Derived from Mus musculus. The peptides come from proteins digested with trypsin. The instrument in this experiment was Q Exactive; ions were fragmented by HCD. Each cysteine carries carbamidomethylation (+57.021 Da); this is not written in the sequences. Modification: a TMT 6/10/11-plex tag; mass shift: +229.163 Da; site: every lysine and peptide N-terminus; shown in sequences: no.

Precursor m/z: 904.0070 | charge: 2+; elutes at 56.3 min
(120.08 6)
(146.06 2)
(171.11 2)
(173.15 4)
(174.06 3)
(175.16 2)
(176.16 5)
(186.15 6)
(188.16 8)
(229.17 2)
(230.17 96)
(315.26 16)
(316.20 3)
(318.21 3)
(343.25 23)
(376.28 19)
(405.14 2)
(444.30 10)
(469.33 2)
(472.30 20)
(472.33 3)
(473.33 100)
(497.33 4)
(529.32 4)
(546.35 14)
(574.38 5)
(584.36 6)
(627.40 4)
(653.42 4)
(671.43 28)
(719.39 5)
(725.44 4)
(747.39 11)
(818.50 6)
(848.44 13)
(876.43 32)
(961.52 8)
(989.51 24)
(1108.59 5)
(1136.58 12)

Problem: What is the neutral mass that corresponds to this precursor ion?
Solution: 1805.999 Da, the result of (m/z minus 1.00728) times 2.

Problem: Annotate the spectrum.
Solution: 376.28 y1; 473.33 y2; 574.38 y3; 671.43 y4; 818.50 y5; 343.25 b1; 472.30 b2; 529.32 b3; 747.39 b4; 876.43 b5; 989.51 b6; 1136.58 b7; 653.42 y4-H2O; 315.26 a1; 444.30 a2; 719.39 a4; 848.44 a5; 961.52 a6; 1108.59 a7; 405.14 internal-EGW[Dioxidation]; 120.08 imm(F); 230.17 whole tag

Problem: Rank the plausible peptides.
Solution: LEGW[Dioxidation]ELFPTPK
Confidence: high

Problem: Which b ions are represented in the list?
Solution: b1, b2, b3, b4, b5, b6 and b7.

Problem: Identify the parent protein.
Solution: NADH dehydrogenase [ubiquinone] 1 alpha subcomplex subunit 11 (Ndufa11, Q9D8B4), residues 130 to 140.

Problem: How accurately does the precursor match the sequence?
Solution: m/z (calc) = 904.0057; error = +1.4 ppm.

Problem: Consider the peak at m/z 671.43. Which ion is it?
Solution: m/z 671.43, ion y4, the last 4 residues (PTPK), charge 1+.